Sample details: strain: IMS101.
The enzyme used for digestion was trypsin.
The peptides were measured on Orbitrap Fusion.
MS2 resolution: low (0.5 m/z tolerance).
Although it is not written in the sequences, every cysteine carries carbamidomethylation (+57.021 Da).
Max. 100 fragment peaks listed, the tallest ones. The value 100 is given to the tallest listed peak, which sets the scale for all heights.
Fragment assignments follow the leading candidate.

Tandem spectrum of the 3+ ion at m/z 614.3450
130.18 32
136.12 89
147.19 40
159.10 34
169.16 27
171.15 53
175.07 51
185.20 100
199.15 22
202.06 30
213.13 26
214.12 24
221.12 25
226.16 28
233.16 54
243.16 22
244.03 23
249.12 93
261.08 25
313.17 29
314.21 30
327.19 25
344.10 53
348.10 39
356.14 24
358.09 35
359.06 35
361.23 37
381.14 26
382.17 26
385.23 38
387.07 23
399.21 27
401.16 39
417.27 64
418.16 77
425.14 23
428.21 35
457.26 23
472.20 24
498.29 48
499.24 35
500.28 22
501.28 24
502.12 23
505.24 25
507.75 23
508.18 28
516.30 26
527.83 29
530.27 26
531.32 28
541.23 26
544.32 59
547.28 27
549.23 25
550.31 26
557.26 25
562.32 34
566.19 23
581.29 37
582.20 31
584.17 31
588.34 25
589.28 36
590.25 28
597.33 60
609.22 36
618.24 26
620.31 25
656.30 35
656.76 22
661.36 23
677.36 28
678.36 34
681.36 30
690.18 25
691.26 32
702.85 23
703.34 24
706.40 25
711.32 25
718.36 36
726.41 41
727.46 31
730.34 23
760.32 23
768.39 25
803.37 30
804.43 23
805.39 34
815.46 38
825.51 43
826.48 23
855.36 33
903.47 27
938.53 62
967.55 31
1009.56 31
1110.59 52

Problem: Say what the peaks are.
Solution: y1 +K at 147.19, y3 +TL at 361.23, y4 +H at 498.29, y5 +V at 597.33, y6 +E at 726.41, y7 +V at 825.51, y8 +L at 938.53, y9 +A at 1009.56, y9²⁺ at 505.24, y10 +T at 1110.59, b2 +IV at 213.13, b3 +N at 327.19, b9 at 903.47, y2-NH3 at 243.16, a2 at 185.20, a7 at 703.34, y7 isotope at 826.48

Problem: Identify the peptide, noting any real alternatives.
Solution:
1. IVNSLGM(ox)TALVEVHTLK	99%

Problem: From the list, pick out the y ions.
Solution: y1, y3, y4, y5, y6, y7, y8, y9 and y10.